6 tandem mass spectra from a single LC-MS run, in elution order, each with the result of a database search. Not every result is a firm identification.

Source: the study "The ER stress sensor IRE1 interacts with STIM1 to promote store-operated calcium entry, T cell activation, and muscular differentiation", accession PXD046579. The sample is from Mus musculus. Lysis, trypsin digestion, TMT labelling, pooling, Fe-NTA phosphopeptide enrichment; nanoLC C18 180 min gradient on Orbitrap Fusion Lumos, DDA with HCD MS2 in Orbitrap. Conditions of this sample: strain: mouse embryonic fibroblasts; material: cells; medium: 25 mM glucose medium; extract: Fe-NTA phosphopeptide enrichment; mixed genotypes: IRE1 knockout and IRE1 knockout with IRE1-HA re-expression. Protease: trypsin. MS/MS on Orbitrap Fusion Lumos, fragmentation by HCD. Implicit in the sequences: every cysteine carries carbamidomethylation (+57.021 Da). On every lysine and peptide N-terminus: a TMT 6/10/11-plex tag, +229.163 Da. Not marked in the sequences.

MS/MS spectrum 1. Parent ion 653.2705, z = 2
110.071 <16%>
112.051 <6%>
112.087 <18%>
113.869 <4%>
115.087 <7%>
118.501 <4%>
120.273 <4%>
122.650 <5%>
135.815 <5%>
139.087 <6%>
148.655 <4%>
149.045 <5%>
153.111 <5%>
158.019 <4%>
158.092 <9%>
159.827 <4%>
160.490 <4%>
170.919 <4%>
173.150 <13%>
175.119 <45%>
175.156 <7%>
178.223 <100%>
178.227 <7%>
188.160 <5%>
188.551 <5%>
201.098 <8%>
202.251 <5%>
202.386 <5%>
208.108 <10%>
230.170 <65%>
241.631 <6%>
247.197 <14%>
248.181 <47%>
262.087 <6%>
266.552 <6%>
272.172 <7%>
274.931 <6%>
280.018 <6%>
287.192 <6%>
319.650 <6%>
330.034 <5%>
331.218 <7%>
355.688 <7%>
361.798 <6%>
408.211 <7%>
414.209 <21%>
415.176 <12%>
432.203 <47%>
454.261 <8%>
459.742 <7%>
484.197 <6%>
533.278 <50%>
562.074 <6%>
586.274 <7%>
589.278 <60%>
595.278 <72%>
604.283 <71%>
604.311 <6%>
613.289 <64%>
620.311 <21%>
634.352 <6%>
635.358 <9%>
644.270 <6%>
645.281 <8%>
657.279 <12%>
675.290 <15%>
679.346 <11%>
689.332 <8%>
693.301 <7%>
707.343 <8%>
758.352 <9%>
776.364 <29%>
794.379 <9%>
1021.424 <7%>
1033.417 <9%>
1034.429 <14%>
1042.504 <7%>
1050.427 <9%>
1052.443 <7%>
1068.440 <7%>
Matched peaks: y1 at 175.12; y3 at 432.20; b1 at 331.22; b3 at 533.28; b4 at 620.31; b5 at 707.34; y1-17 at 158.09; y3-17 at 415.18; y6-98 at 675.29; b5-18 at 689.33; b6-98 at 776.36; a5 at 679.35; prec-98^2 at 604.28; prec-18^2 at 644.27; immonium R-17 at 112.09; intact tag at 230.17
Suggested sequence: TSDSSS(+79.97)PCR
Match probability: 95%
Alternative assignments: TSDSS(+79.97)SPCR (confidence 5%)
Mods: phosphorylation on S6

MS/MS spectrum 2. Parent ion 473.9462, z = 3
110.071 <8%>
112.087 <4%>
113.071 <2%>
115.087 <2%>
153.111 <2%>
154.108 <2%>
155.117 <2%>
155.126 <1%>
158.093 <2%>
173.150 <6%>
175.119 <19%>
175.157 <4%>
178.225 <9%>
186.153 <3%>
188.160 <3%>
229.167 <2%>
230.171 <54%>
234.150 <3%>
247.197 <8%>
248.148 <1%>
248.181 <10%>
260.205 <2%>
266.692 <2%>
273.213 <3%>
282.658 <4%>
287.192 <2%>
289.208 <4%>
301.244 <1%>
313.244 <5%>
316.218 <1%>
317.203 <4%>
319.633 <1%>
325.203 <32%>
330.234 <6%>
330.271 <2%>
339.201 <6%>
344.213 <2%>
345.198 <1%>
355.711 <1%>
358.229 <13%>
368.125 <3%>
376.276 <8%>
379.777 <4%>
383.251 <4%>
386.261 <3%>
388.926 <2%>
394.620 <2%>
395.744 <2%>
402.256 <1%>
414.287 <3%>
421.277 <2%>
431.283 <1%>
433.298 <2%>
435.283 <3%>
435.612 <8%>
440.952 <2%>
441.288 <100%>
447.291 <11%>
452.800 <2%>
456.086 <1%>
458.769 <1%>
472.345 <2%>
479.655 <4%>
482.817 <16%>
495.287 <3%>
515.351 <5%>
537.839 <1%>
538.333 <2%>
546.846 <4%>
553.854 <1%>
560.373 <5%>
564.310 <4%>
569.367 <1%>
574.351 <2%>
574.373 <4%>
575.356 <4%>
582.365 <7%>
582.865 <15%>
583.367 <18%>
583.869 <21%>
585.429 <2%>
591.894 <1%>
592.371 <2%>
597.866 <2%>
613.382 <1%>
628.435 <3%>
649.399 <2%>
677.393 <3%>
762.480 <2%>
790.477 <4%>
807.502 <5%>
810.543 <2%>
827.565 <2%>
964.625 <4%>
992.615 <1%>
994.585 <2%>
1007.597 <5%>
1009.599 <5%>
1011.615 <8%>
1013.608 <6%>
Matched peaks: y1 at 175.12; y2^2 at 266.69; y4^2 at 379.78; b1 at 358.23; b2 at 495.29; b2^2 at 248.15; y1-17 at 158.09; y2-17 at 515.35; y3-17 at 628.44; y5-98 at 827.57; y5-98^2 at 414.29; y6-98 at 964.63; y6-98^2 at 482.82; b3-98 at 564.31; b3-98^2 at 282.66; b4-98 at 677.39; b4-98^2 at 339.20; b5-98 at 790.48; b5-98^2 at 395.74; b6-98^2 at 574.37; a1 at 330.23; prec-98^3 at 441.29; immonium H at 110.07; immonium R-17 at 112.09; intact tag at 230.17
Suggested sequence: QHS(+79.97)LLKR
Match probability: 99%
Mods: phosphorylation on S3
From protein: Small ribosomal subunit protein uS19 (Rps15, P62843)

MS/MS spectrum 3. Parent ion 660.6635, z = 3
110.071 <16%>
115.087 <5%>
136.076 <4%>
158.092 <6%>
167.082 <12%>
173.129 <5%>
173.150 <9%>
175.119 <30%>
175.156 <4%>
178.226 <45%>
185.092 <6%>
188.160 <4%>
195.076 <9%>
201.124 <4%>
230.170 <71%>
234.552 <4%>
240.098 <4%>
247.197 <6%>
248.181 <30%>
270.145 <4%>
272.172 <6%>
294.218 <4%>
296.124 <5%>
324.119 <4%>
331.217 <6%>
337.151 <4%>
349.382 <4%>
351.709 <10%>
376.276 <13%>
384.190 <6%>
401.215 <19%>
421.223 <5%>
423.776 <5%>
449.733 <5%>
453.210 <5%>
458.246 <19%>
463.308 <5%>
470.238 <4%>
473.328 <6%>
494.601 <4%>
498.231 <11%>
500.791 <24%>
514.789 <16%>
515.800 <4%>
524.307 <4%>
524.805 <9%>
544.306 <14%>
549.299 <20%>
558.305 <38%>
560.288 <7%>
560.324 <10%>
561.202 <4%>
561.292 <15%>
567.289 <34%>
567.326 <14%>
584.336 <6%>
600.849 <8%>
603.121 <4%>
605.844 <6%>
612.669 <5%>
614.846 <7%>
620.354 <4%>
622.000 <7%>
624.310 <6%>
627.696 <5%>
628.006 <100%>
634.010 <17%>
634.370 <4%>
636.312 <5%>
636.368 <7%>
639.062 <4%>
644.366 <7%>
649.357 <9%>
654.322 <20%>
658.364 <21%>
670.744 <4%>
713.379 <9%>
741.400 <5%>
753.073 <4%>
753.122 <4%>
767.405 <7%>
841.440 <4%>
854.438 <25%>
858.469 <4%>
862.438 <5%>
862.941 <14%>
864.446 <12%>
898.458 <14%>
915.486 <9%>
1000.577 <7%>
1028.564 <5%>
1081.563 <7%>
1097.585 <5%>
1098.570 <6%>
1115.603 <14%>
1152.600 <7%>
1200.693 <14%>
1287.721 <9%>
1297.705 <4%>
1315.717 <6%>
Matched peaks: y1 at 175.12; y3 at 401.22; b1 at 331.22; b6 at 858.47; b7 at 915.49; b7^2 at 458.25; b8 at 1028.56; b8^2 at 514.79; b9 at 1115.60; b9^2 at 558.31; b10^2 at 614.85; b11 at 1315.72; b11^2 at 658.36; y1-17 at 158.09; y3-17 at 384.19; y4-98 at 470.24; y5-98 at 567.29; y6-98 at 654.32; y7-98 at 767.41; y8-98 at 854.44; y11-98 at 1081.56; y12-98 at 1152.60; b3-17 at 584.34; b4-17 at 713.38; b6-17 at 841.44; b6-17^2 at 421.22; b7-17 at 898.46; b7-17^2 at 449.73; b9-18 at 1097.59; b9-17 at 1098.57; b9-18^2 at 549.30; b10-18^2 at 605.84; b11-18 at 1297.71; b11-18^2 at 649.36; b13-98^2 at 741.40; a8 at 1000.58; a11 at 1287.72; prec-98^3 at 628.01; internal-SP-18 at 167.08; internal-LS-28 at 173.13; internal-SP at 185.09; internal-LS at 201.12; intact tag at 230.17
Suggested sequence: TRNEAGGLSLSPS(+79.97)PER
Match probability: 99%
Mods: phosphorylation on S13
From protein: Scavenger receptor class F member 2 (Scarf2, P59222)

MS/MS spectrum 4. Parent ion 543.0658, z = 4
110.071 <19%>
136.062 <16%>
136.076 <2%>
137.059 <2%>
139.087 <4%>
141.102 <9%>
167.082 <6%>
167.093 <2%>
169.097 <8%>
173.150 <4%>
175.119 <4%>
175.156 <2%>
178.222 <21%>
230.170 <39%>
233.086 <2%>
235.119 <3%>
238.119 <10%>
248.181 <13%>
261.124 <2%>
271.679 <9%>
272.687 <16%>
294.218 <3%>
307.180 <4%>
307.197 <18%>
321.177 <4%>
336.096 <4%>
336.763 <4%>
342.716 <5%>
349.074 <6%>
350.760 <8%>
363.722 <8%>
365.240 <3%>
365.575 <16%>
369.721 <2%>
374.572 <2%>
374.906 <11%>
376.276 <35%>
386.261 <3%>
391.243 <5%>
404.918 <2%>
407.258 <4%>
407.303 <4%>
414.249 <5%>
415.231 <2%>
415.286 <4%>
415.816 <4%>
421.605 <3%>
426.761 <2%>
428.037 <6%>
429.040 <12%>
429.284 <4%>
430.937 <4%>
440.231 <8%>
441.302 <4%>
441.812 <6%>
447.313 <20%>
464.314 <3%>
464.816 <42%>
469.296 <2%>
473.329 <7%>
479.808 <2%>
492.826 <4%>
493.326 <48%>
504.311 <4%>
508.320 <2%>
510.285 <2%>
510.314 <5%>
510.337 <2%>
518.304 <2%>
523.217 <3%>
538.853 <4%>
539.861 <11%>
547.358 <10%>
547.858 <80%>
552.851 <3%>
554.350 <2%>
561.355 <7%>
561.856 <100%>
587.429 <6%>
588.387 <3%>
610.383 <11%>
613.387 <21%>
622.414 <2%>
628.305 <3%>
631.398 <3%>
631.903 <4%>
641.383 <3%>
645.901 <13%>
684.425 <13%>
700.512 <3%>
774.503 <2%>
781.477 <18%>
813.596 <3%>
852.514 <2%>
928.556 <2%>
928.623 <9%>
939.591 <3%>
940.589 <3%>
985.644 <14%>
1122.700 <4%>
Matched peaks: y1 at 376.28; y2 at 447.31; y3^2 at 272.69; y6^2 at 440.23; b1 at 587.43; b1^2 at 294.22; b2 at 700.51; b2^2 at 350.76; b3 at 813.60; b3^2 at 407.30; b4 at 928.62; b4^2 at 464.82; b5 at 985.64; b5^2 at 493.33; b6 at 1122.70; b6^2 at 561.86; b6^3 at 374.91; b7^2 at 610.38; b7^3 at 407.26; b8^2 at 645.90; b8^3 at 430.94; y4-98 at 613.39; y4-98^2 at 307.20; y5-98 at 684.43; y5-98^2 at 342.72; y6-98 at 781.48; y6-98^2 at 391.24; y7-98 at 852.51; y7-98^2 at 426.76; b6-18^2 at 552.85; internal-PA-28 at 141.10; internal-PA at 169.10; internal-HP at 235.12; internal-PAS(+79.97) at 336.10; immonium H at 110.07; intact tag at 230.17
Suggested sequence: KLLDGHPAPAS(+79.97)PAK
Match probability: 99%
Mods: phosphorylation on S11
From protein: Transmembrane protein 176B (Tmem176b, Q9R1Q6)

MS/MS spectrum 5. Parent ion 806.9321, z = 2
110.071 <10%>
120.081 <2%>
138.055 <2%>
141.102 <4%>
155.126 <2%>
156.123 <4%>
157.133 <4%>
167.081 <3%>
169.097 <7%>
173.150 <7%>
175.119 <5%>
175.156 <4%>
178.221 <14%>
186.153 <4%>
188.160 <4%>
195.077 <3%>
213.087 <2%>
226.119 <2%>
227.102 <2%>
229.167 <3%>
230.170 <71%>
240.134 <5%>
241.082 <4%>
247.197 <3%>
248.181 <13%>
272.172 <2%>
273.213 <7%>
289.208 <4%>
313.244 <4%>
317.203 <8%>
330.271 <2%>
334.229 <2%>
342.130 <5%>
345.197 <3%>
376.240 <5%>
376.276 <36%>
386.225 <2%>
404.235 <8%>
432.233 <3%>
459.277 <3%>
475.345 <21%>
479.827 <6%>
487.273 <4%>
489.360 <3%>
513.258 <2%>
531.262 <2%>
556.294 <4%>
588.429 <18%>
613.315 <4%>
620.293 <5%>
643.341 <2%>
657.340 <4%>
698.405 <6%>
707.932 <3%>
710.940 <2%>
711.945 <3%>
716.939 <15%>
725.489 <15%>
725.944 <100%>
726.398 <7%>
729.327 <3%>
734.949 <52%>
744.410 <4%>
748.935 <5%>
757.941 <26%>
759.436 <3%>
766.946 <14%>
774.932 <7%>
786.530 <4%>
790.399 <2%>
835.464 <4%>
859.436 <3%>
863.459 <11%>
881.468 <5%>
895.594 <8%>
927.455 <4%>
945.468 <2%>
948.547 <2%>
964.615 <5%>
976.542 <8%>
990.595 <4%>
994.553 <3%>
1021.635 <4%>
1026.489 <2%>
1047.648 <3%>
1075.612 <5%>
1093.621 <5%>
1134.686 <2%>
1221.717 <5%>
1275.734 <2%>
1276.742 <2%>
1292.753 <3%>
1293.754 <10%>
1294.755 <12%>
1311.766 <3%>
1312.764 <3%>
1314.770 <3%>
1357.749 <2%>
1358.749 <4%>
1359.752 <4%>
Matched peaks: y1 at 376.28; y2 at 475.35; y3 at 588.43; y4 at 725.49; y6 at 895.59; b1 at 317.20; b2 at 404.24; y7-98 at 964.62; b2-18 at 386.23; b3-64 at 487.27; b4-98 at 620.29; b6-98 at 790.40; b7-98 at 927.46; a1 at 289.21; a2 at 376.24; prec-98^2 at 757.94; prec-64^2 at 774.93; immonium H at 110.07; intact tag at 230.17
Suggested sequence: SSM(+15.99)S(+79.97)GLHLVK
Match probability: 98%
Mods: oxidation on M3 and phosphorylation on S4
From protein: Acetyl-CoA carboxylase 1 (Acaca, Q5SWU9)

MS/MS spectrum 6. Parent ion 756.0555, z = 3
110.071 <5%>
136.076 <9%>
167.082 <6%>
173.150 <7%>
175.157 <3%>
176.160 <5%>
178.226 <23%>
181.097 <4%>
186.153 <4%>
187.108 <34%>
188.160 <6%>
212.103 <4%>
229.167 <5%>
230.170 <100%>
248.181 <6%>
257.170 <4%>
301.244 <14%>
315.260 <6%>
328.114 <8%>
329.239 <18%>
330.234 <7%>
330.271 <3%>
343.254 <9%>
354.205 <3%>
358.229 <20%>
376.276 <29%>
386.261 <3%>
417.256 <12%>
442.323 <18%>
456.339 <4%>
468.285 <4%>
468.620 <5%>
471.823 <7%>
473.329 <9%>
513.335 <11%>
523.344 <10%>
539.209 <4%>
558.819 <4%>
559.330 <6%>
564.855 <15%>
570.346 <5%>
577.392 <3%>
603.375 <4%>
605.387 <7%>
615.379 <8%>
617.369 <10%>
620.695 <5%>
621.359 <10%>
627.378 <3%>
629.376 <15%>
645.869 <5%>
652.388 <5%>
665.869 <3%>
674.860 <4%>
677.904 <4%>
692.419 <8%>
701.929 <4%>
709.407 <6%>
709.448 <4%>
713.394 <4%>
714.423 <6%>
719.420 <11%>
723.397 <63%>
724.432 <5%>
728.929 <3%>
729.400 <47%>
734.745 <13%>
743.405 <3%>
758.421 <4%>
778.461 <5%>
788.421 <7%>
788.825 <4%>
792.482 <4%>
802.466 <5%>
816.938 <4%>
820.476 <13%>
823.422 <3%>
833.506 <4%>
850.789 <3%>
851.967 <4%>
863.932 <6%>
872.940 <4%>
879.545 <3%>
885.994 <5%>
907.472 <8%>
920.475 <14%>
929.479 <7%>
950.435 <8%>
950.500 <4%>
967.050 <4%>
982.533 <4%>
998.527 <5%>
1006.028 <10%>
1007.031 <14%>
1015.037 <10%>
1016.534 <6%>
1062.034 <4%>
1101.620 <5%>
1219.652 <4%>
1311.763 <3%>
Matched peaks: y1 at 376.28; y2 at 523.34; y3 at 652.39; y4 at 709.41; b1 at 329.24; b2 at 442.32; b3 at 605.39; b4 at 692.42; b5 at 820.48; y6-98 at 907.47; y10-98^2 at 674.86; y13-98^2 at 863.93; y14-98^2 at 920.48; b5-18 at 802.47; b10-98^2 at 665.87; b13-98^2 at 823.42; a1 at 301.24; a3 at 577.39; a5 at 792.48; prec-98^3 at 723.40; immonium Y at 136.08; intact tag at 230.17
Suggested sequence: VIYSQPSTRS(+79.97)EGEFK
Match probability: 70%
Alternative assignments: VIYSQPS(+79.97)TRSEGEFK (confidence 20%); VIYSQPST(+79.97)RSEGEFK (confidence 10%)
From protein: Junctional adhesion molecule A (F11r, O88792)